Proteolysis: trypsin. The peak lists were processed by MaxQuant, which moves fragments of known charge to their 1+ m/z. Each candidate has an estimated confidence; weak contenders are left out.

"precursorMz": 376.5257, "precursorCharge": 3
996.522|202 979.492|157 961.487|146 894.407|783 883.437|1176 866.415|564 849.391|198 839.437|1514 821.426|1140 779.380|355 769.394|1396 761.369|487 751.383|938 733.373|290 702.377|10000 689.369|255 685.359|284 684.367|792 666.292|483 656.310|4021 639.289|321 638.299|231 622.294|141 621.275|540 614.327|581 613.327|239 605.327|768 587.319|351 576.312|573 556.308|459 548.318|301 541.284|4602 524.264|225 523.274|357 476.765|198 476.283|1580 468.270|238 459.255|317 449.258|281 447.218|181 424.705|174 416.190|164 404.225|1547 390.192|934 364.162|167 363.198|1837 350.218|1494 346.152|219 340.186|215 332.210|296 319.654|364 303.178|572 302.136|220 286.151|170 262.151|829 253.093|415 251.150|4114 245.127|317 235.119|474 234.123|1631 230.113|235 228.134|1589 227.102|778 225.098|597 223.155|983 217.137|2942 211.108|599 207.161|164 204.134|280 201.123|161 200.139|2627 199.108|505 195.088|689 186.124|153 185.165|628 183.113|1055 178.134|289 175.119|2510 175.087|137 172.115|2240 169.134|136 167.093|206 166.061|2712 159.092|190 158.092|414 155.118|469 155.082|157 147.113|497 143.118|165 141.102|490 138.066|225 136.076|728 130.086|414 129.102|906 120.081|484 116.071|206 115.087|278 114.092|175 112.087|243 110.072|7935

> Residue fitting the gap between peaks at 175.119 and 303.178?
The residue matching the gap of 128.059 is glutamine (Q), residue mass 128.059.

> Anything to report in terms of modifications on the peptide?
Modifications to report: none.

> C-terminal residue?
Arginine (R)

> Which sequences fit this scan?
1) MLNIDHTQR (99%)

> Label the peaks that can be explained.
110.072 H immonium, 112.087 R-NH3 immonium, 158.092 y1-NH3, 175.119 y1, 217.137 a2, 286.151 y2-NH3, 303.178 y2, 319.654 y5-H2O(2+), 404.225 y3, 523.274 y4-H2O, 541.284 y4, 638.299 y5-H2O, 639.289 y5-NH3, 656.310 y5, 751.383 y6-H2O, 769.394 y6, 866.415 y7-NH3, 883.437 y7, 979.492 y8-NH3, 996.522 y8